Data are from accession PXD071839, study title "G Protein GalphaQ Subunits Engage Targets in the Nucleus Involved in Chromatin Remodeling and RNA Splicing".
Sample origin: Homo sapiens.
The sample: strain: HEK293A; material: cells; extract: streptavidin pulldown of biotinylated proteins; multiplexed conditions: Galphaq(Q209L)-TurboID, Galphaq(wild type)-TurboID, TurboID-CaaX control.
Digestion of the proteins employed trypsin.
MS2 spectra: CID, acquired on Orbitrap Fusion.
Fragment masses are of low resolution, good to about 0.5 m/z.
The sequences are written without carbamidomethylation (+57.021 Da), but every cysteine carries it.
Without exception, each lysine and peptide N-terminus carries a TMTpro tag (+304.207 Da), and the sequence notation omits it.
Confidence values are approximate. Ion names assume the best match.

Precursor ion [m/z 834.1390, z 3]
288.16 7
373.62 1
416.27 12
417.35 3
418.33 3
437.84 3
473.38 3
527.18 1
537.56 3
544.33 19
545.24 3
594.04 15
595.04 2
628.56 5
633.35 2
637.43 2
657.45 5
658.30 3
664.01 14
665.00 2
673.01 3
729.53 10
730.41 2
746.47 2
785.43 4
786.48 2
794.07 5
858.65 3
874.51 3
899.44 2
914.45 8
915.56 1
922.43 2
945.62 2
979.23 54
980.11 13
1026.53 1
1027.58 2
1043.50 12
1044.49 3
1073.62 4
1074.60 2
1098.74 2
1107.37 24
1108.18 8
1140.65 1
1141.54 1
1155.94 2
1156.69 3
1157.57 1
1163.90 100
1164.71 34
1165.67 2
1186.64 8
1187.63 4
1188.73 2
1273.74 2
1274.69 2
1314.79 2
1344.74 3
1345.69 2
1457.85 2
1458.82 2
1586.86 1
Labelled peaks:
288.16: y2
416.27: y3
544.33: y4
657.45: y5
785.43: y6
914.45: y7
1043.50: y8
1156.69: y9
1314.79: y11
418.33: b1
633.35: b3
746.47: b4
874.51: b5
945.62: b6
1073.62: b7
1186.64: b8
594.04: b8^2+
1273.74: b9
637.43: b9^2+
1344.74: b10
673.01: b10^2+
1457.85: b11
729.53: b11^2+
1586.86: b12
794.07: b12^2+
858.65: b13^2+
979.23: b15^2+
1107.37: b17^2+
1163.90: b18^2+
628.56: b9-H2O^2+
664.01: b10-H2O^2+
417.35: y3 13C
545.24: y4 13C
786.48: y6 13C
915.56: y7 13C
1044.49: y8 13C
1074.60: b7 13C
1157.57: y9 13C
1187.63: b8 13C
1274.69: b9 13C
1345.69: b10 13C
1458.82: b11 13C
Proposed peptides:
1. LSQIQAQISALEEQLQQIR, confident
Modifications: only the fixed ones
Elemental formula: C102[13C]7H187N29[15N]2O35
Monoisotopic mass: 2499.3981 Da
Precursor error: -1.2 ppm
Explained intensity: 79%
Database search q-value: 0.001
Organism: Homo sapiens
Observed mass: 2499.395 Da
Order not shown by the fragments: S2-Q3